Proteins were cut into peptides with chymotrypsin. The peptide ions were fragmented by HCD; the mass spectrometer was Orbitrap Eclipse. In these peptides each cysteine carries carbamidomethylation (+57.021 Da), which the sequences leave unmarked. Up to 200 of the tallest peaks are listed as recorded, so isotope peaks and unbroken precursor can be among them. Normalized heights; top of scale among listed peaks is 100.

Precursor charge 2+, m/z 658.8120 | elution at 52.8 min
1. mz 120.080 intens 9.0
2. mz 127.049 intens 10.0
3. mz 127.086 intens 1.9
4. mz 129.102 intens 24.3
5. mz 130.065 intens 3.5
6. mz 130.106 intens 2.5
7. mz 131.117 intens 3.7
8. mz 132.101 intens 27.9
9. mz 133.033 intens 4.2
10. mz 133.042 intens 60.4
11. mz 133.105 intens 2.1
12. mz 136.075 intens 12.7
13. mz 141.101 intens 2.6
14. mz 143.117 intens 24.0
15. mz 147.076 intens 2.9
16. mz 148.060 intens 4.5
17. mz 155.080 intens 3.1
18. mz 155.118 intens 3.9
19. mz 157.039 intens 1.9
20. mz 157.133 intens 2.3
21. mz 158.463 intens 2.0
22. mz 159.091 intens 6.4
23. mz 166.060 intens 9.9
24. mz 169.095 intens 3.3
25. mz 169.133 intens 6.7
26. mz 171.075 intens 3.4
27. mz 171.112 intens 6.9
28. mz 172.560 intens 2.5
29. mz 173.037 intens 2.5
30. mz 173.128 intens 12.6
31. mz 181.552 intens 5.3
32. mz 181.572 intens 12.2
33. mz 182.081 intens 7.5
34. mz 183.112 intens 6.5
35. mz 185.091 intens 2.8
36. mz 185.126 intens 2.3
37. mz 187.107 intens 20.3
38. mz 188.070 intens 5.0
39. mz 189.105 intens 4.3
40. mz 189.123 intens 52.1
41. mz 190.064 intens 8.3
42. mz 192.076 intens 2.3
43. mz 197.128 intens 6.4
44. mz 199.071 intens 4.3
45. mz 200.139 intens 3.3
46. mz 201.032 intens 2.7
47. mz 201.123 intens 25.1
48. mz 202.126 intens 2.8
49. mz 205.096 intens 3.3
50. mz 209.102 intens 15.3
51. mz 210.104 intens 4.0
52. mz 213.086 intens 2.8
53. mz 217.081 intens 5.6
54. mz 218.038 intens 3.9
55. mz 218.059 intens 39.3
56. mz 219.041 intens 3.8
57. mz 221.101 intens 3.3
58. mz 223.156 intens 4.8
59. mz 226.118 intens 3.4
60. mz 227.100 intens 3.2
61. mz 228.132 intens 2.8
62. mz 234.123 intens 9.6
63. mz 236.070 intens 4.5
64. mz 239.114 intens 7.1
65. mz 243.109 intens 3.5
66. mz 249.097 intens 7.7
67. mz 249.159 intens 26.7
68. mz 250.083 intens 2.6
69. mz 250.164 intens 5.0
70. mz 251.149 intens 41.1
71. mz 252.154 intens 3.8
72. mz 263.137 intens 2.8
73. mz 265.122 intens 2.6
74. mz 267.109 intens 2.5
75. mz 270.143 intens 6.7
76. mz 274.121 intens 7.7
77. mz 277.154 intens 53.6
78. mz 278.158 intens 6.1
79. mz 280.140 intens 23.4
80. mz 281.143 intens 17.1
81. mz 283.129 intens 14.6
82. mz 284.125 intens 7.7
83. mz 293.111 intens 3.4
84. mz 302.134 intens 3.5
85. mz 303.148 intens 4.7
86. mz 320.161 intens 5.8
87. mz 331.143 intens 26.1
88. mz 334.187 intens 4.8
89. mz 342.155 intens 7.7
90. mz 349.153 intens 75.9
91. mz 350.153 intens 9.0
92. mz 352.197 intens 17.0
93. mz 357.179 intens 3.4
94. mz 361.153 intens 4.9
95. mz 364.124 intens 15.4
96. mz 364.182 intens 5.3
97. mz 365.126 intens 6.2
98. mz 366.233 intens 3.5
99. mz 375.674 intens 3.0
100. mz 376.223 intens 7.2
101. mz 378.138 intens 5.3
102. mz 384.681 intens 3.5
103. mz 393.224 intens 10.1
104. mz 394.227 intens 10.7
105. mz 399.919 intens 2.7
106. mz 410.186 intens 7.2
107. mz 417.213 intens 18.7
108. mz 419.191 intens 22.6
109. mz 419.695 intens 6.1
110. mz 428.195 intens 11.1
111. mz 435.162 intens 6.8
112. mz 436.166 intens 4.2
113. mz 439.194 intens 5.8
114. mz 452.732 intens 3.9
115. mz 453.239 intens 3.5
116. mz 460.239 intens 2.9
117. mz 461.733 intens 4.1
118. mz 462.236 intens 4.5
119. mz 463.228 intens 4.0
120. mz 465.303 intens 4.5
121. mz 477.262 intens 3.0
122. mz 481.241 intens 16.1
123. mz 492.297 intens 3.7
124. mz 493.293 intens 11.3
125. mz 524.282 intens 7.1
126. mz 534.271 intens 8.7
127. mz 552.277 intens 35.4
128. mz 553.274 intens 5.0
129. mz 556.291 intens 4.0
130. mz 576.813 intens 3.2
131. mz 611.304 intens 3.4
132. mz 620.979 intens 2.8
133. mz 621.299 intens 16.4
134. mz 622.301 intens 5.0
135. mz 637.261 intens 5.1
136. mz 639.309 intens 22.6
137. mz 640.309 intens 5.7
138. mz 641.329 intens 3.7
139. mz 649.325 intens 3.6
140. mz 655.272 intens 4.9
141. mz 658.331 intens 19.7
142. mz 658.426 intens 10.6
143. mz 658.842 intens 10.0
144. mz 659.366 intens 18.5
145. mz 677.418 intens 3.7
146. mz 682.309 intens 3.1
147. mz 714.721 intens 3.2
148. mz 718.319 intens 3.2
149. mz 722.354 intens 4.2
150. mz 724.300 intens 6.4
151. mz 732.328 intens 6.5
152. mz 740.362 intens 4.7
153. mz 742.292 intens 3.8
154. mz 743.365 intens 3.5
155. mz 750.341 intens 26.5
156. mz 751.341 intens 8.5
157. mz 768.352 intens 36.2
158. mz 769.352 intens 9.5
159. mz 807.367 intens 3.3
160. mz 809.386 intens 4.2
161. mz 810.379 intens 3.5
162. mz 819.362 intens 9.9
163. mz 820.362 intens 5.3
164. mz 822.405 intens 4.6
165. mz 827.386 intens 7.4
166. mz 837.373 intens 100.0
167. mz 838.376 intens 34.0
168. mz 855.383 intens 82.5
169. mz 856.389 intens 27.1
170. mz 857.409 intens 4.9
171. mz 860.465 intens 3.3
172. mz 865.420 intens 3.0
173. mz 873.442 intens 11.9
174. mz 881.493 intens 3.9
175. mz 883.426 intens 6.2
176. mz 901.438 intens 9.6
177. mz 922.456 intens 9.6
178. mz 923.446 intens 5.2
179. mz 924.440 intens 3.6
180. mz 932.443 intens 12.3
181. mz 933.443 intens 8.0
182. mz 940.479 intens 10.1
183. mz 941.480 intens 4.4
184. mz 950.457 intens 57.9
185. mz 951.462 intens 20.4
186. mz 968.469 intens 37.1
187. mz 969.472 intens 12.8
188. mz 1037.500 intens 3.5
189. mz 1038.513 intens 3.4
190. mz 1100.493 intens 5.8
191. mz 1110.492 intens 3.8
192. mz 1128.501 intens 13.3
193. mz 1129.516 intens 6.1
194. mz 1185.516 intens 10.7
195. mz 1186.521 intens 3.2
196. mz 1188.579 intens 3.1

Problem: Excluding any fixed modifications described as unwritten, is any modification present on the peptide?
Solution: No, there is none to report.

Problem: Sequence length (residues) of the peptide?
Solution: 12 residues long.

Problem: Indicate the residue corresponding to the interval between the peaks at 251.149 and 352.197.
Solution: Between the peaks lies a gap of 101.048, matching threonine (T), for which the residue mass is 101.048.

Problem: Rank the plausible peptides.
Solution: IHTEASESLCGL
Conf.: high

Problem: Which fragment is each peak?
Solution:
- 132.101: y1
- 133.042: imm. C(cam)
- 133.105: y1 isotope
- 171.112: y2-H2O
- 173.128: int. SL-CO
- 183.112: int. SL-H2O
- 189.123: y2
- 190.064: int. CG-CO
- 199.071: int. SE-H2O
- 201.123: int. SL
- 202.126: int. SL isotope
- 217.081: int. SE
- 218.059: int. CG
- 221.101: int. HT-H2O
- 223.156: a2
- 239.114: int. HT
- 251.149: b2
- 252.154: b2 isotope
- 274.121: int. LC
- 284.125: int. TEA-H2O
- 302.134: int. TEA
- 320.161: b6++
- 331.143: y3-H2O
- 334.187: b3-H2O
- 349.153: y3
- 350.153: y3 isotope
- 352.197: b3
- 361.153: int. SLC
- 375.674: b7-H2O++
- 384.681: b7++
- 419.191: b8-H2O++
- 419.695: b8-H2O++ isotope
- 428.195: b8++
- 439.194: int. HTEA
- 462.236: y4
- 463.228: b4-H2O
- 481.241: b4
- 524.282: a5
- 534.271: b5-H2O
- 552.277: b5
- 621.299: b6-H2O
- 622.301: b6-H2O isotope
- 639.309: b6
- 640.309: b6 isotope
- 750.341: b7-H2O
- 751.341: b7-H2O isotope
- 768.352: b7
- 769.352: b7 isotope
- 827.386: a8
- 837.373: b8-H2O
- 838.376: b8-H2O isotope
- 855.383: b8
- 856.389: b8 isotope
- 950.457: b9-H2O
- 951.462: b9-H2O isotope
- 968.469: b9
- 969.472: b9 isotope
- 1110.492: b10-H2O
- 1128.501: b10
- 1185.516: b11
- 1186.521: b11 isotope

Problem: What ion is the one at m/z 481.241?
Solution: m/z: 481.241 | Ion: b4 | Description: the first 4 residues (IHTE), charge 1+